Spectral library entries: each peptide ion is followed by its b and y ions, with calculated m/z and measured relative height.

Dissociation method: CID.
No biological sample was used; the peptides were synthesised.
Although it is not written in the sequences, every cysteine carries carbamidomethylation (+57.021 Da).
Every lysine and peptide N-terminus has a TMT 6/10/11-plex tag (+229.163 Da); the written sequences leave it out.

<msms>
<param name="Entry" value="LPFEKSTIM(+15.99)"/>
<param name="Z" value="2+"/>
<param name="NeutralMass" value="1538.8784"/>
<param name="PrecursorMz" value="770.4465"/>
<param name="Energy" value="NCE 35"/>
<m_z>279.137 343.254 440.307 537.342 580.858 587.375 599.323 631.381 687.924 716.418 824.475 953.518 1073.676 1197.639 1261.756</m_z>
<ab>10 430 10 90 80 20 160 390 1000 190 80 30 10 640 20</ab>
<ion>"y2" "b1" "b2" "b5 2+" "b6 2+" "b3" "y8 2+" "b7 2+" "b8 2+" "b4" "y5" "y6" "b5" "y8" "b7"</ion>
</msms>

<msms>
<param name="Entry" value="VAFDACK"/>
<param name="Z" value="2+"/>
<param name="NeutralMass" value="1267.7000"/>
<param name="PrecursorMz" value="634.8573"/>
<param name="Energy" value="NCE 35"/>
<m_z>329.239 376.276 400.276 435.223 470.742 536.306 547.344 607.344 662.371 722.370 733.408 869.439 893.439 940.476</m_z>
<ab>130 100 120 10 10 70 100 1000 410 90 50 140 50 240</ab>
<ion>"b1" "y1" "b2" "y5 2+" "y6 2+" "y2" "b3" "y3" "b4" "y4" "b5" "y5" "b6" "y6"</ion>
</msms>

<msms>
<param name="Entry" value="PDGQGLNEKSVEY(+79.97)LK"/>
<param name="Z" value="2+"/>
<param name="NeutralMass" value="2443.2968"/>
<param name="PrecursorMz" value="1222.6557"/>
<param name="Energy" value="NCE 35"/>
<m_z>376.276 442.250 489.360 499.271 627.330 684.351 699.393 702.899 732.389 767.420 792.443 797.435 824.442 856.965 861.432 880.984 909.494 911.478 960.500 978.479 1002.034 1035.021 1040.521 1047.532 1059.548 1397.779 1404.790 1484.811 1533.833 1583.879 1647.876 1712.922 1760.960 1817.981 1955.952</m_z>
<ab>140 650 40 20 110 50 20 30 140 10 10 120 30 70 50 50 70 140 110 110 1000 110 280 250 130 170 180 40 50 110 60 150 20 80 30</ab>
<ion>"y1" "b2" "y2" "b3" "b4" "b5" "b9 2+" "y7 2+" "y3" "y8 2+" "b11 2+" "b6" "y9 2+" "b12 2+" "y4" "y10 2+" "y11 2+" "b7" "y5" "b13 2+" "y13 2+" "b14 2+" "b8" "y6" "y14 2+" "b9" "y7" "b10" "y8" "b11" "y9" "b12" "y10" "y11" "b13"</ion>
</msms>

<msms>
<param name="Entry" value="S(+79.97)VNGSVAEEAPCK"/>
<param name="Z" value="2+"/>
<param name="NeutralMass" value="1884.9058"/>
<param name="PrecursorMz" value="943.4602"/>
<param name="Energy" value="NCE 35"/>
<m_z>376.276 397.169 536.306 610.280 633.359 667.301 704.396 754.333 833.439 853.402 924.439 962.481 1033.519 1053.482 1132.587 1182.524 1219.619 1253.561 1276.641 1390.683 1489.752 1510.645</m_z>
<ab>160 90 40 130 1000 70 690 20 340 40 120 190 390 190 160 280 100 390 170 180 110 20</ab>
<ion>"y1" "b1" "y2" "b3" "y3" "b4" "y4" "b5" "y5" "b6" "b7" "y6" "y7" "b8" "y8" "b9" "y9" "b10" "y10" "y11" "y12" "b12"</ion>
</msms>

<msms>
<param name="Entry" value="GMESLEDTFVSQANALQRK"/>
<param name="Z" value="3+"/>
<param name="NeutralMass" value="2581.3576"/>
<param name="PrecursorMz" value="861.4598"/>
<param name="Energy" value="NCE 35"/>
<m_z>287.192 376.276 418.232 422.782 479.803 515.322 532.377 547.275 579.351 622.867 634.307 660.435 672.401 745.936 747.391 773.519 796.460 844.557 853.973 876.433 918.494 958.600 975.036 991.460 1018.552 1029.637 1083.074 1092.508 1104.052 1148.594 1157.695 1239.576 1244.727 1338.645 1343.796 1425.677 1490.864 1553.735 1591.912 1624.773</m_z>
<ab>40 120 70 10 10 60 40 210 20 80 130 60 100 90 220 80 1000 90 40 170 120 130 40 520 330 120 100 130 120 60 60 100 190 100 50 20 20 20 20 10</ab>
<ion>"b1" "y1" "b2" "y5 2+" "y6 2+" "y7 2+" "y2" "b3" "y8 2+" "y9 2+" "b4" "y3" "y10 2+" "y11 2+" "b5" "y4" "y12 2+" "y5" "y13 2+" "b6" "y14 2+" "y6" "y15 2+" "b7" "y16 2+" "y7" "y17 2+" "b8" "b18 2+" "y18 2+" "y8" "b9" "y9" "b10" "y10" "b11" "y11" "b12" "y12" "b13"</ion>
</msms>

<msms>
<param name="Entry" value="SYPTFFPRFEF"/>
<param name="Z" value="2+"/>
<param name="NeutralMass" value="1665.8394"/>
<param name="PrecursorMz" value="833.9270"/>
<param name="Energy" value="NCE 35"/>
<m_z>317.202 442.197 480.266 577.318 594.298 598.298 613.332 678.366 686.866 695.351 751.388 842.420 972.503 989.488 1069.556 1090.536 1187.588 1350.652</m_z>
<ab>220 20 360 20 20 20 300 370 90 270 1000 120 530 90 10 80 960 220</ab>
<ion>"b1" "y3" "b2" "b3" "y9 2+" "y4" "b8 2+" "b4" "b9 2+" "y5" "b10 2+" "y6" "b6" "y7" "b7" "y8" "y9" "y10"</ion>
</msms>

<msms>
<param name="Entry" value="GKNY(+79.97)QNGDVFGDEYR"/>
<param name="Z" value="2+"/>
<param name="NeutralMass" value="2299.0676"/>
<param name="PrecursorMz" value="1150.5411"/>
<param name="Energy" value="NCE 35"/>
<m_z>338.182 467.225 582.252 639.273 644.450 708.340 757.874 758.492 786.342 828.820 831.408 885.410 917.432 981.954 1000.437 1001.522 1007.449 1057.458 1063.485 1129.581 1171.501 1243.624 1299.560 1300.645 1415.672 1514.740 1542.590 1656.633 1661.809 1718.830 1833.857 1962.900</m_z>
<ab>100 270 30 70 90 70 20 80 170 30 30 1000 120 90 50 100 60 100 180 80 60 80 20 60 760 80 20 70 50 30 260 80</ab>
<ion>"y2" "y3" "y4" "y5" "b2" "b8 2+" "b9 2+" "b3" "y6" "y13 2+" "b10 2+" "y7" "b12 2+" "b13 2+" "y8" "b4" "y14 2+" "y9" "b14 2+" "b5" "y10" "b6" "y11" "b7" "b8" "b9" "y12" "y13" "b10" "b11" "b12" "b13"</ion>
</msms>

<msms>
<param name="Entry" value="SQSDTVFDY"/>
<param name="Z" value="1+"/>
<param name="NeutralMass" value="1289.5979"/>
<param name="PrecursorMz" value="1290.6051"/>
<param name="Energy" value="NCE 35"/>
<m_z>445.261 532.293 647.320 748.367 846.352 847.436 994.504 1109.531</m_z>
<ab>100 80 1000 450 20 640 280 790</ab>
<ion>"b2" "b3" "b4" "b5" "y7" "b6" "b7" "b8"</ion>
</msms>

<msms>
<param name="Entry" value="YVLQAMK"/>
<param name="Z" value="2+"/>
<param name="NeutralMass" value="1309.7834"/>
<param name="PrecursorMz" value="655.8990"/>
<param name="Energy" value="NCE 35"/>
<m_z>376.276 393.234 492.302 507.316 578.353 605.386 706.412 733.445 804.482 819.496 918.564 935.522</m_z>
<ab>560 780 850 410 870 780 710 570 440 1000 670 310</ab>
<ion>"y1" "b1" "b2" "y2" "y3" "b3" "y4" "b4" "b5" "y5" "y6" "b6"</ion>
</msms>

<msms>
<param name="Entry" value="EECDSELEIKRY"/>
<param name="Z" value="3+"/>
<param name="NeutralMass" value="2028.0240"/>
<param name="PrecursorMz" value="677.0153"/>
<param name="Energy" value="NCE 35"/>
<m_z>338.182 359.213 404.766 469.287 488.255 525.829 590.350 633.866 648.286 691.380 695.440 763.313 771.395 808.524 835.917 846.432 850.345 924.482 937.567 979.388 1092.472 1221.514 1266.725</m_z>
<ab>10 80 200 20 100 420 20 1000 40 40 20 680 150 30 180 90 50 20 780 310 40 80 10</ab>
<ion>"y2" "b1" "y4 2+" "y5 2+" "b2" "y6 2+" "y7 2+" "y8 2+" "b3" "y9 2+" "y3" "b4" "y10 2+" "y4" "y11 2+" "b10 2+" "b5" "b11 2+" "y5" "b6" "b7" "b8" "y8"</ion>
</msms>

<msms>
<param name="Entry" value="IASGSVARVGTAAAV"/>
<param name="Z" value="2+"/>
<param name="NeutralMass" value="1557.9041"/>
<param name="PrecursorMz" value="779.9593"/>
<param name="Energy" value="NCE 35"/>
<m_z>343.254 408.240 414.291 486.295 501.323 535.830 558.345 564.340 573.317 588.335 614.864 645.377 650.383 685.901 721.420 744.445 815.473 914.542 971.584 1001.574 1058.595 1070.652 1127.673 1145.627 1216.664 1299.758 1370.795</m_z>
<ab>270 20 200 80 100 30 60 40 50 10 90 130 430 910 1000 240 260 70 50 100 240 30 40 410 790 10 20</ab>
<ion>"b1" "y9 2+" "b2" "b8 2+" "b3" "b9 2+" "b4" "b10 2+" "y13 2+" "y7" "b11 2+" "b5" "b12 2+" "b13 2+" "b14 2+" "b6" "y9" "y10" "b8" "y11" "y12" "b9" "b10" "y13" "y14" "b12" "b13"</ion>
</msms>

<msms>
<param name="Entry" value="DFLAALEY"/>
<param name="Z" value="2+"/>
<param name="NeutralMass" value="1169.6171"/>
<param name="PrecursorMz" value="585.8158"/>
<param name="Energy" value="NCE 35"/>
<m_z>182.081 311.124 424.208 495.245 566.282 605.350 676.387 747.424 860.508 989.551</m_z>
<ab>20 80 40 1000 20 30 90 260 310 100</ab>
<ion>"y1" "y2" "y3" "y4" "y5" "b3" "b4" "b5" "b6" "b7"</ion>
</msms>

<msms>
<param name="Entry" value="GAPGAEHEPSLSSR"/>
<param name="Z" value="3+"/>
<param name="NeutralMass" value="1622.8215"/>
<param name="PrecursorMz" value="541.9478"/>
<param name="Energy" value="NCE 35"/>
<m_z>175.119 323.680 349.183 358.229 425.224 456.730 462.267 489.746 512.303 521.252 549.299 581.788 583.340 633.807 638.330 646.352 681.846 712.383 725.362 775.394 849.442 912.453 978.484</m_z>
<ab>10 20 20 30 490 170 30 900 50 80 20 20 60 20 20 1000 20 320 20 170 10 30 20</ab>
<ion>"y1" "y6 2+" "y3" "b2" "b7 2+" "y8 2+" "y4" "b8 2+" "b4" "y9 2+" "y5" "b10 2+" "b5" "y12 2+" "b11 2+" "y6" "b12 2+" "b6" "b13 2+" "y7" "b7" "y8" "b8"</ion>
</msms>